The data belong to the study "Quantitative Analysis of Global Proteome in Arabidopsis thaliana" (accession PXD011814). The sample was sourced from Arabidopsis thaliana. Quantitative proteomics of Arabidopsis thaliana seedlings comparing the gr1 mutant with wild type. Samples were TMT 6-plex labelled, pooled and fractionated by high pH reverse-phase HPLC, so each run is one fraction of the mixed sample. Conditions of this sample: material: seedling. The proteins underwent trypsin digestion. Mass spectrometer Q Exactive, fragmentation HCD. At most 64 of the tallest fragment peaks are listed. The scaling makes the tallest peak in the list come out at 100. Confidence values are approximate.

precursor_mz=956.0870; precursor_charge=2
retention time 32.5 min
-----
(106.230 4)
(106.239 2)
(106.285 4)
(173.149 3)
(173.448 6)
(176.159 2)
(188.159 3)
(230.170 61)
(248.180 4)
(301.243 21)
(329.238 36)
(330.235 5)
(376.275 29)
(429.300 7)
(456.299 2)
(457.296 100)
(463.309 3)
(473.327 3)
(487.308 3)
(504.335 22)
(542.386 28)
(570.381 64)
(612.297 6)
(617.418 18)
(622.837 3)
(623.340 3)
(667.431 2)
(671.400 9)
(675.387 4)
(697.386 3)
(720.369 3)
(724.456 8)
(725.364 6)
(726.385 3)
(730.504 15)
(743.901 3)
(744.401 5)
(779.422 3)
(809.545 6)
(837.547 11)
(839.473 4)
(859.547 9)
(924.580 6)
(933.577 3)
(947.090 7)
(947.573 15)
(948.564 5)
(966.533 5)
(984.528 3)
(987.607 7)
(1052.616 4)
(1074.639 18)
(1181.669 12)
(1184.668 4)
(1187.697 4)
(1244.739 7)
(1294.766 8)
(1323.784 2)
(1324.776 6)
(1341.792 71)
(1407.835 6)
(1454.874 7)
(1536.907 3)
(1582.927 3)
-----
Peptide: (+229.16)-VQLPGLSQELLQK(+229.16) - 0.99
PTMs: a TMT 6/10/11-plex tag on the N-terminus and a TMT 6/10/11-plex tag on K13
Molecular formula: C81[13C]8H153N19[15N]2O24
Calculated mass: 1910.1606 Da
Mass error: -0.6 ppm
Intensity explained: 86%
Cleavages seen: 12 of 12
Precursor neutral mass: 1910.159 Da
Order taken from the database: none
Marked peaks: [(230.17, "tag ion"), (301.24, "a1"), (329.24, "b1"), (376.28, "y1"), (429.30, "a2"), (457.30, "b2"), (487.31, "y2-NH3"), (504.34, "y2"), (542.39, "a3"), (570.38, "b3"), (612.30, "int. PGLSQE"), (617.42, "y3"), (667.43, "b4"), (671.40, "y10++"), (724.46, "b5"), (730.50, "y4"), (809.55, "a6"), (837.55, "b6"), (859.55, "y5"), (924.58, "b7"), (947.09, "precursor-H2O++"), (947.57, "precursor-NH3++"), (987.61, "y6"), (1052.62, "b8"), (1074.64, "y7"), (1181.67, "b9"), (1244.74, "y9"), (1294.77, "b10"), (1323.78, "y10-H2O"), (1324.78, "y10-NH3"), (1341.79, "y10"), (1407.84, "b11"), (1454.87, "y11"), (1582.93, "y12")]